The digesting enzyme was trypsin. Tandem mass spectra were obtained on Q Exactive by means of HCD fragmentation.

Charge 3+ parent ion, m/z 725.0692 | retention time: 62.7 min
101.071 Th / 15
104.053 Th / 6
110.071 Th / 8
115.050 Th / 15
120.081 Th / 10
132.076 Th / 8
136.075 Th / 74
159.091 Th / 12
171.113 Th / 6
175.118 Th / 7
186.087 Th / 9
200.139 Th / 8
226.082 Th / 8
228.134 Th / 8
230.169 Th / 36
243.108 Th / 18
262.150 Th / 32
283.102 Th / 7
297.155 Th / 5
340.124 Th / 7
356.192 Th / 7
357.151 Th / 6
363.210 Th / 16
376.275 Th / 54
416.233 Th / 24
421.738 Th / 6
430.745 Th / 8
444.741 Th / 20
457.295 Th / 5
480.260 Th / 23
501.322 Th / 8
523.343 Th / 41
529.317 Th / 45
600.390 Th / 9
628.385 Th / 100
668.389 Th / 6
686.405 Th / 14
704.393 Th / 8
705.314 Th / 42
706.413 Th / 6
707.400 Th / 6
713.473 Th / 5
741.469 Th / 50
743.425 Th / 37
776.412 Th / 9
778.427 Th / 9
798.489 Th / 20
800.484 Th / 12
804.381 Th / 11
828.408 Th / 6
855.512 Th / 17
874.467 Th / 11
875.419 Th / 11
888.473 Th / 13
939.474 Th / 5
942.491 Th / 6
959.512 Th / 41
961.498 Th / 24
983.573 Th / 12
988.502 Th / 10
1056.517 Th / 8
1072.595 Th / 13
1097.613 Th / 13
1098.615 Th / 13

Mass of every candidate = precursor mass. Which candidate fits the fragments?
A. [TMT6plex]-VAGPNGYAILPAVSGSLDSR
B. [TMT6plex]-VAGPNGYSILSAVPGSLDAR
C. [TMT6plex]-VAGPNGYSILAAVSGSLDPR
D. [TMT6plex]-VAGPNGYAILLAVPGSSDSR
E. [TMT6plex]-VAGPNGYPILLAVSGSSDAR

[TMT6plex]-VAGPNGYAILLAVPGSSDSR, labeled D.

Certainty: almost certain
Interpreted peaks:
* 136.075 = Imm-Y
* 705.314 = y7
* 959.512 = b8
* 230.169 = tag ion
* 262.150 = y2
* 888.473 = b7
* 1072.595 = b9
* 875.419 = y9
* 804.381 = y8
* 988.502 = y10
* 175.118 = y1
* 668.389 = b5
* 942.491 = b8-NH3
* 707.400 = b6-H2O
* 457.295 = b3